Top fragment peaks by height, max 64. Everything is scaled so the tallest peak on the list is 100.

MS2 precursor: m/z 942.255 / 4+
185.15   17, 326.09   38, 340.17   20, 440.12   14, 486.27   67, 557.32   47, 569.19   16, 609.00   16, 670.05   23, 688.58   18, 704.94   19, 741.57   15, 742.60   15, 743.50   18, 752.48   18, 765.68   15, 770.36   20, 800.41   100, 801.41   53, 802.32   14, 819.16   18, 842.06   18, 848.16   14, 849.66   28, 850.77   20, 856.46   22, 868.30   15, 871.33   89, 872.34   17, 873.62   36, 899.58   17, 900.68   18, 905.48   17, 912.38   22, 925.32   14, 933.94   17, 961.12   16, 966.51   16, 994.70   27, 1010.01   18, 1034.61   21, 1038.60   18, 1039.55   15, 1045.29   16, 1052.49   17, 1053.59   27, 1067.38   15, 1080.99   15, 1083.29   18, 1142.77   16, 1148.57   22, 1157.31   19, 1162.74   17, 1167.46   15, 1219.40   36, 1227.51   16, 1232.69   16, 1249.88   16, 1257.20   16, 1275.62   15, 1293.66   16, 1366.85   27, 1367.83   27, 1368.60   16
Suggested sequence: DPLNETVVGLYQKSSLKLLSTLFANYAGADAPIEK (99%)
Mods: none; Formula: C171H273N41O54; Monoisotopic mass: 3764.9877 Da; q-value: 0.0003; Protein: Myosin-7 (MYH7, P12883); Species: Homo sapiens; Precursor neutral mass: 3764.991 Da; Residues the ladder does not order: D1-L3, T6-V8, Y11-A24, A29-D30, P32-K35
Peak labels: 800.41 y8 | 871.33 y9 | 486.27 y4 | 801.41 y8+i | 557.32 y5 | 326.09 b3 | 1219.40 y23(2+) or y12 | 1366.85 b25(2+) or y13 | 1148.57 y11 | 1034.61 y10 | 743.50 y7 | 1038.60 b10 | 185.15 a2 | 872.34 y9+i | 569.19 b5 | 1039.55 b10+i | 868.30 b8 | 440.12 b4 | 925.32 b9

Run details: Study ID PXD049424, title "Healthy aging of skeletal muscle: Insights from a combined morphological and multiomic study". Species: Homo sapiens. Sample details: material: skeletal muscle biopsy; clinical group: healthy (no neuromuscular disorder); extract: whole tissue protein lysate, tryptic digest. The protease used was trypsin. Mass spectrometer Orbitrap Fusion Lumos, fragmentation HCD. The fragment scans are low resolution (about ±0.5 m/z).